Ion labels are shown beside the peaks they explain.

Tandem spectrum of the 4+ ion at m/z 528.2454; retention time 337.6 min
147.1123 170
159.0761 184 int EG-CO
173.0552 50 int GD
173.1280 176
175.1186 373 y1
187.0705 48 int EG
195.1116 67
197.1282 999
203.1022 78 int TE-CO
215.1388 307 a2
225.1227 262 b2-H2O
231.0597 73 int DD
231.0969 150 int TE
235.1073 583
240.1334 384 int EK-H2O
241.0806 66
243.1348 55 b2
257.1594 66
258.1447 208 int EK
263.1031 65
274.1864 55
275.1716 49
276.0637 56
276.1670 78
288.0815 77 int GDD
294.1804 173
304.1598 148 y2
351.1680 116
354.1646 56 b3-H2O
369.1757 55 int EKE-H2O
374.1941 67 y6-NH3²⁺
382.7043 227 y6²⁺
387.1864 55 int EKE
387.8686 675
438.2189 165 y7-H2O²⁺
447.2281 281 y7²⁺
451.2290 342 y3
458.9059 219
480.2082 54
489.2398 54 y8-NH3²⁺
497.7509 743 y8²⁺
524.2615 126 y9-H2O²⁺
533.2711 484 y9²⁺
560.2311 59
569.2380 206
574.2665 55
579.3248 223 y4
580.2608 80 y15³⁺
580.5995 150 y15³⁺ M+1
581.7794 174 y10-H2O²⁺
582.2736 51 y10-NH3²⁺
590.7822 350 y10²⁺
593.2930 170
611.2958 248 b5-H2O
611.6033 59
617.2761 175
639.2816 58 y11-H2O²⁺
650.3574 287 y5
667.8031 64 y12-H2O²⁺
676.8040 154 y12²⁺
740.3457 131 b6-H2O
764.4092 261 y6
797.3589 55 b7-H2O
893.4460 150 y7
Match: ELEKEEGDDATENAKFER (confidence 0.99)
PTMs: none
Monoisotopic mass: 2108.9498 Da
Error: +1.3 ppm
Matched intensity: 63%
Cleavages seen: 13 of 17
Source protein: Hyaluronan/mRNA-binding protein domain-containing protein (TRIADDRAFT_59408, B3S4Z8)
Order not fixed by the main ion series: E1-L2, K4-E6, G7-D8

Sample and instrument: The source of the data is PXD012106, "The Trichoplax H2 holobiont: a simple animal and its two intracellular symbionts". The sample derives from Trichoplax sp. H2. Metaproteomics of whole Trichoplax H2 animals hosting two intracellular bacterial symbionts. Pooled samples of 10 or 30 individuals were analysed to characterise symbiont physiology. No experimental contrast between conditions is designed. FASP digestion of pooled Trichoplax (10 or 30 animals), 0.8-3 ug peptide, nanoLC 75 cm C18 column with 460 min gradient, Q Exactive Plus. Sample conditions: material: whole animals. The proteins had been digested by trypsin. The fragments were produced by HCD.